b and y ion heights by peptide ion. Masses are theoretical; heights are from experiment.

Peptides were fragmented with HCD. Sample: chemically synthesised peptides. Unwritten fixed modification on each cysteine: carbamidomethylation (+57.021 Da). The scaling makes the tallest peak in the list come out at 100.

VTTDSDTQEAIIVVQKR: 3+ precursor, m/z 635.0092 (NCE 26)
175.119 = 2 y1
201.123 = 20 b2
371.750 = 2 y6²⁺
417.198 = 1 b4
431.272 = 4 y3
530.341 = 7 y4
592.362 = 2 y10²⁺
629.409 = 12 y5
642.885 = 8 y11²⁺
700.399 = 6 y12²⁺
742.493 = 12 y6
743.915 = 26 y13²⁺
801.428 = 31 y14²⁺
851.952 = 100 y15²⁺
855.577 = 6 y7
902.476 = 30 y16²⁺
926.615 = 6 y8
1055.657 = 4 y9
1183.716 = 1 y10

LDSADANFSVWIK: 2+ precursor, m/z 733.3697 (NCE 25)
147.113 = 33 y1
229.118 = 67 b2
260.197 = 26 y2
316.150 = 33 b3
387.187 = 10 b4
446.276 = 60 y3
502.214 = 22 b5
540.280 = 3 y9²⁺
545.345 = 16 y4
573.251 = 12 b6
619.314 = 24 y11²⁺
632.377 = 45 y5
676.828 = 3 y12²⁺
687.294 = 9 b7
779.445 = 43 y6
834.363 = 7 b8
893.488 = 67 y7
921.395 = 2 b9
964.525 = 60 y8
1020.463 = 5 b10
1079.552 = 100 y9
1150.589 = 31 y10
1206.543 = 5 b11
1237.621 = 57 y11
1319.627 = 3 b12
1352.648 = 17 y12

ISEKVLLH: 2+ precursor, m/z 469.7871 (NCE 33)
156.077 = 100 y1
201.123 = 11 b2
269.161 = 19 y2
305.208 = 5 y5²⁺
369.729 = 3 y6²⁺
382.245 = 16 y3
413.245 = 48 y7²⁺
458.261 = 5 b4
481.313 = 16 y4
557.329 = 19 b5
609.408 = 14 y5
670.413 = 26 b6
738.451 = 13 y6
783.497 = 6 b7
825.483 = 33 y7

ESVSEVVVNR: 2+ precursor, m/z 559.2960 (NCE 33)
175.119 = 12 y1
217.082 = 26 b2
289.162 = 11 y2
316.150 = 11 b3
388.230 = 26 y3
403.182 = 1 b4
487.299 = 52 y4
586.367 = 59 y5
715.410 = 33 y6
802.442 = 100 y7
901.510 = 19 y8
988.542 = 3 y9

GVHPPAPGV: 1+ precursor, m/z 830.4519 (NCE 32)
272.160 = 9 y3
294.156 = 14 b3
343.198 = 2 y4
391.209 = 4 b4
440.250 = 4 y5
537.303 = 100 y6
559.299 = 12 b6
656.352 = 3 b7
674.362 = 6 y7

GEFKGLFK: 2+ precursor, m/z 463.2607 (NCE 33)
147.113 = 73 y1
187.071 = 41 b2
294.181 = 51 y2
296.694 = 4 y5²⁺
334.140 = 6 b3
370.229 = 41 y6²⁺
407.265 = 9 y3
434.750 = 5 y7²⁺
462.235 = 4 b4
464.287 = 100 y4
519.256 = 14 b5
592.382 = 57 y5
632.340 = 31 b6
739.450 = 74 y6
779.409 = 8 b7
868.493 = 2 y7

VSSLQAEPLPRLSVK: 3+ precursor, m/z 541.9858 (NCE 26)
147.113 = 4 y1
187.108 = 25 b2
274.140 = 4 b3
387.224 = 2 b4
455.298 = 23 y8²⁺
515.282 = 3 b5
519.819 = 8 y9²⁺
555.338 = 48 y10²⁺
586.320 = 1 b6
619.367 = 70 y11²⁺
675.909 = 27 y12²⁺
699.451 = 7 y6
715.362 = 1 b7
719.425 = 100 y13²⁺
762.941 = 93 y14²⁺
909.588 = 24 y8
1038.631 = 4 y9
1109.668 = 5 y10

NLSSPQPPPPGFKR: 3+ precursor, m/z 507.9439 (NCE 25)
175.119 = 3 y1
228.134 = 36 b2
315.166 = 4 b3
351.208 = 8 y6²⁺
399.735 = 7 y7²⁺
402.198 = 3 b4
448.261 = 100 y8²⁺
499.251 = 4 b5
560.817 = 36 y10²⁺
604.333 = 14 y11²⁺
627.310 = 6 b6
647.849 = 63 y12²⁺
701.409 = 12 y6
704.391 = 2 y13²⁺
798.462 = 14 y7
895.515 = 39 y8

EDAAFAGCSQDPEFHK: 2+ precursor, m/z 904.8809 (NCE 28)
147.113 = 13 y1
245.077 = 18 b2
284.172 = 19 y2
316.114 = 44 b3
387.151 = 41 b4
431.240 = 15 y3
534.219 = 10 b5
605.257 = 8 b6
638.275 = 19 y11²⁺
657.336 = 99 y5
711.809 = 27 y12²⁺
747.328 = 12 y13²⁺
772.362 = 17 y6
782.846 = 14 y14²⁺
987.453 = 27 y8
1147.484 = 20 y9
1152.426 = 11 b11
1204.505 = 100 y10
1275.542 = 73 y11
1422.611 = 24 y12

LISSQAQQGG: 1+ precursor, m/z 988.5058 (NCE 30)
133.061 = 9 y2
227.175 = 71 b2
261.119 = 73 y3
314.207 = 40 b3
389.178 = 76 y4
401.239 = 11 b4
460.215 = 33 y5
529.298 = 45 b5
588.274 = 17 y6
600.335 = 100 b6
675.306 = 17 y7
728.394 = 61 b7
762.338 = 19 y8
856.452 = 34 b8
913.474 = 10 b9